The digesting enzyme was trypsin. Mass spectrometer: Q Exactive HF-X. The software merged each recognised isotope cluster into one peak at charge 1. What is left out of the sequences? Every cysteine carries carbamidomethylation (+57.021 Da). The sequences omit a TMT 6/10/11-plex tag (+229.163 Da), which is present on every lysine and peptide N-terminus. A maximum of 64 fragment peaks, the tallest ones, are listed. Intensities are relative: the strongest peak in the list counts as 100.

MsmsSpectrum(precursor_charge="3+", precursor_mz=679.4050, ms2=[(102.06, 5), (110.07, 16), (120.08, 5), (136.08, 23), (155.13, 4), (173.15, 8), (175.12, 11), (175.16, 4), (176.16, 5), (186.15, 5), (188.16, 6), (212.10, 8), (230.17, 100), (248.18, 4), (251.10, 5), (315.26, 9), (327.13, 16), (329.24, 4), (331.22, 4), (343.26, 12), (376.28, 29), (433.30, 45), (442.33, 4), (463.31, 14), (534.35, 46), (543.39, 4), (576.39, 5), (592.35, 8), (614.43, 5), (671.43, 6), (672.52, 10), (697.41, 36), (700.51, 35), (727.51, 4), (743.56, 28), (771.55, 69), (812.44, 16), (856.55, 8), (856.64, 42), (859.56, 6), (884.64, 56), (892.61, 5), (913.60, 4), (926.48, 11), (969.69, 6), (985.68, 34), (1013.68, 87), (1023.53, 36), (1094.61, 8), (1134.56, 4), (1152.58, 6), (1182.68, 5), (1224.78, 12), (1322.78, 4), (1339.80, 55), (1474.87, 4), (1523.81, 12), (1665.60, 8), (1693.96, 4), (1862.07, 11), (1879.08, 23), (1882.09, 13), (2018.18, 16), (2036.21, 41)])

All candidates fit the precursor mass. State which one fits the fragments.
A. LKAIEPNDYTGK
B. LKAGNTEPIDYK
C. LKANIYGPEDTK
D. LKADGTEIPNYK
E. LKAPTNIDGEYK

A, i.e. LKAIEPNDYTGK. b and y ions that find a matching peak: 16 for A, 6 for B, 6 for C, 5 for D and 5 for E.

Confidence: secure
Peak annotations:
m/z 376.28: y1
m/z 433.30: y2
m/z 534.35: y3
m/z 697.41: y4
m/z 812.44: y5
m/z 926.48: y6
m/z 1023.53: y7
m/z 1152.58: y8
m/z 1693.96: y11
m/z 343.26: b1
m/z 700.51: b2
m/z 771.55: b3
m/z 884.64: b4
m/z 1013.68: b5
m/z 1224.78: b7
m/z 1339.80: b8
m/z 1134.56: y8-H2O
m/z 1322.78: b8-NH3
m/z 315.26: a1
m/z 672.52: a2
m/z 743.56: a3
m/z 856.64: a4
m/z 985.68: a5
m/z 2036.21: precursor
m/z 212.10: PN internal
m/z 327.13: PND internal
m/z 671.43: KAIE internal
m/z 102.06: Imm-E
m/z 136.08: Imm-Y
m/z 230.17: whole tag